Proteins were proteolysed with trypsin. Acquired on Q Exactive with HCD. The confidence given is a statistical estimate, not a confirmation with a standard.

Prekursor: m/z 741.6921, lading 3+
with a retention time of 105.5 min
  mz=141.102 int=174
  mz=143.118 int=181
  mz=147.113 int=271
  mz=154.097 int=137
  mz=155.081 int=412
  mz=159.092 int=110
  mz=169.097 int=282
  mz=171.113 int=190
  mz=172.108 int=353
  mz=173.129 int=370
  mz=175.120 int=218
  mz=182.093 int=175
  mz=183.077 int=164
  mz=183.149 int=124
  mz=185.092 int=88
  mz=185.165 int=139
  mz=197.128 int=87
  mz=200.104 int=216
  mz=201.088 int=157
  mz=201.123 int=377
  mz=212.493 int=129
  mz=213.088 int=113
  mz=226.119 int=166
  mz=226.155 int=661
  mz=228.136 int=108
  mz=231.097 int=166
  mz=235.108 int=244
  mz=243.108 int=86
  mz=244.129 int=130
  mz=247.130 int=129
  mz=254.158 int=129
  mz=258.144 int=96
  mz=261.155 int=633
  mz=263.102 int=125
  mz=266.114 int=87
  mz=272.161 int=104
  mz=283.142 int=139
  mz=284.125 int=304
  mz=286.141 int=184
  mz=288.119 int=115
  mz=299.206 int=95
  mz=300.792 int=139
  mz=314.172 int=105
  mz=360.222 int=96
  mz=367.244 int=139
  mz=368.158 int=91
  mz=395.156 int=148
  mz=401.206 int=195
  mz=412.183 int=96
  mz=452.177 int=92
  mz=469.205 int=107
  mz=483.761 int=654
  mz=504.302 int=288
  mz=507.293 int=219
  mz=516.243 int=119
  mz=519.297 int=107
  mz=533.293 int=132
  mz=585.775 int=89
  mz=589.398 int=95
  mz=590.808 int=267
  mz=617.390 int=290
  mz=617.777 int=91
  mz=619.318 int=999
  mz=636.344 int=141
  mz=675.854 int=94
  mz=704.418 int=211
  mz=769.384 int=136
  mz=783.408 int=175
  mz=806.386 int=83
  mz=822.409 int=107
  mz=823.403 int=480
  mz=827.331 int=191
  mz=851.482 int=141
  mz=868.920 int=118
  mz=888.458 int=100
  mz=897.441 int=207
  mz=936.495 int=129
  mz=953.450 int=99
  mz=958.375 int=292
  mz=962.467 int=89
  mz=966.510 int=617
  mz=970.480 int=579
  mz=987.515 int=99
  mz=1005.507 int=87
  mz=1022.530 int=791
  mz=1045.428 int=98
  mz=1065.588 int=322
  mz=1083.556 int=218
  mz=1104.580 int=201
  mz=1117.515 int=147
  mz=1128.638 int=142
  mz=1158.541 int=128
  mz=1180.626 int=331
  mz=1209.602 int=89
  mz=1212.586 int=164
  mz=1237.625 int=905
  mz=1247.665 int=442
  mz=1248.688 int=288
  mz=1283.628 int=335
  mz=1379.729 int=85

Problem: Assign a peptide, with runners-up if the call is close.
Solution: QATEGPC[+57.0215]TMPKPGVFDFVNK
Conf.: 0.99

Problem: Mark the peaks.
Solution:
  147.113 y1
  172.108 a2
  182.093 b2-H2O
  183.077 b2-NH3
  200.104 b2
  244.129 y2-NH3
  261.155 y2
  283.142 b3-H2O
  284.125 b3-NH3
  288.119 int(TEG)
  360.222 y3
  412.183 b4-H2O
  469.205 b5-H2O
  507.293 y4
  516.243 int(PGVFD)
  769.384 y6
  827.331 b8-H2O
  868.920 y15++
  897.441 y16++
  953.450 y17-NH3++
  958.375 b9-H2O
  1005.507 y9-NH3
  1022.530 y9
  1247.665 y11
Probably co-isolated: TVAEIFGNSNYLR [z=2] - y1 175.120, b2 201.123, b3 272.161, b4 401.206, y7 823.403, y9 1083.556, y11 1283.628